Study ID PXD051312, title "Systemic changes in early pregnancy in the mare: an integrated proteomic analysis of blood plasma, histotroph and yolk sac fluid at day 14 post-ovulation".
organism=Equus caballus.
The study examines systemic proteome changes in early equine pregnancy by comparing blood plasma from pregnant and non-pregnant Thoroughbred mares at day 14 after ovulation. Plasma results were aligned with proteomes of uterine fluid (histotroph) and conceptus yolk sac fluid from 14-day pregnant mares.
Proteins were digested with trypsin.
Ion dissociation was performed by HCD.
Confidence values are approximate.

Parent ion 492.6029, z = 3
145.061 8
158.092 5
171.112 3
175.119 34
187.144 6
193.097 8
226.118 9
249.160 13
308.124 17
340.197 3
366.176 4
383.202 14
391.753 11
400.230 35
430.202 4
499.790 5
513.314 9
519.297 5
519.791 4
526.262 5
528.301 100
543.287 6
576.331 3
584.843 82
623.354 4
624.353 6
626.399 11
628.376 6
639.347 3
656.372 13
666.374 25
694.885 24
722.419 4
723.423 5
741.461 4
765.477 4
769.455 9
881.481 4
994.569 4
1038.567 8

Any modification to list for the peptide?
No, none to report.

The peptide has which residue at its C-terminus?
Arginine, i.e. R.

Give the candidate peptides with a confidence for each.
* SGYLGSERLIPQR (confident, 99%)

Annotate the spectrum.
ion	m/z
y(9)++	528.301
y(10)++	584.843
y(3)	400.230
y(1)	175.119
y(11)++	666.374
y(12)++	694.885
b(3)	308.124
y(3)-NH3	383.202
y(5)	626.399
y(6)++	391.753
y(4)	513.314
internal PQ	226.118
b(2)	145.061
y(9)-NH3	1038.567
y(8)++	499.790
y(1)-NH3	158.092
y(9)-H2O++	519.297
y(9)-NH3++	519.791
internal GSER	430.202
y(6)-NH3	765.477
internal LG	171.112
y(10)-NH3++	576.331

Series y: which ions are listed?
y1, y3, y4, y5, y6, y8, y9, y10, y11 and y12.

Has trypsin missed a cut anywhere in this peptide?
1, located after R8.

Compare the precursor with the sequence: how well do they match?
Expected m/z 492.6037; deviation -1.6 ppm.

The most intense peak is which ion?
The m/z 528.301 peak is y(9)++, meaning the last 9 residues (GSERLIPQR), charge 2+.